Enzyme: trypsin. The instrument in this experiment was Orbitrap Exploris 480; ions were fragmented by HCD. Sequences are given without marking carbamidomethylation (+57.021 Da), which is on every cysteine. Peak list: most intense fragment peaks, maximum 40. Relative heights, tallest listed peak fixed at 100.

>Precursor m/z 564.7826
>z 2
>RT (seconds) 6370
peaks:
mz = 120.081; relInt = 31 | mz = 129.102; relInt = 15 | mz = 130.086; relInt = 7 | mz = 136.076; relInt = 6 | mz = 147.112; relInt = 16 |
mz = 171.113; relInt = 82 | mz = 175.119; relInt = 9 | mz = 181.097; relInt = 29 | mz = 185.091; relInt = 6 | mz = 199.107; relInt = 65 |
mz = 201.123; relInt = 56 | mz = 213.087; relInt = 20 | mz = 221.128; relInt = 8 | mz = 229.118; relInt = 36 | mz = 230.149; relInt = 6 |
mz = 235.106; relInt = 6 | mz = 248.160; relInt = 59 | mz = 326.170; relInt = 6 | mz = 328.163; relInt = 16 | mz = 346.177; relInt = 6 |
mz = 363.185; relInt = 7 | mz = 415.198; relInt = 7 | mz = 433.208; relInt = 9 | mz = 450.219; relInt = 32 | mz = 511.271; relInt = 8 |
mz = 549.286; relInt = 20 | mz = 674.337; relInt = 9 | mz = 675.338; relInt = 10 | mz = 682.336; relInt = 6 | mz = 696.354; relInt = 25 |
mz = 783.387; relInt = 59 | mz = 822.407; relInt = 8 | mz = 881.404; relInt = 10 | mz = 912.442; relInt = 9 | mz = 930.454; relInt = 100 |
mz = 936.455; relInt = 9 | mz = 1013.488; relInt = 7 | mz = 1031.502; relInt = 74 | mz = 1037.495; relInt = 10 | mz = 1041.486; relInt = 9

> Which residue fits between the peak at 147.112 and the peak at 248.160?
Observed difference: 101.048. Matching residue: threonine (T). Residue mass: 101.048.

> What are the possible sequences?
* PTFSFVSDTK (confidence 0.99)

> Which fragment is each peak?
930.454 is y8, 171.113 is a2, 1031.502 is y9, 199.107 is b2, 783.387 is y7, 248.160 is y2, 450.219 is y4, 120.081 is imm. F, 181.097 is b2-H2O, 696.354 is y6, 549.286 is y5, 147.112 is y1, 328.163 is b3-H2O, 129.102 is y1-H2O, 881.404 is b8, 433.208 is b4, 912.442 is y8-H2O, 363.185 is y3, 415.198 is b4-H2O, 1013.488 is y9-H2O, 130.086 is y1-NH3, 230.149 is y2-H2O, 235.106 is FS internal, 346.177 is b3

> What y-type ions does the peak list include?
y1, y2, y3, y4, y5, y6, y7, y8 and y9.

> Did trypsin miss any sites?
No.

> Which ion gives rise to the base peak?
Peak m/z 930.454 -> y8: the last 8 residues (FSFVSDTK), charge 1+.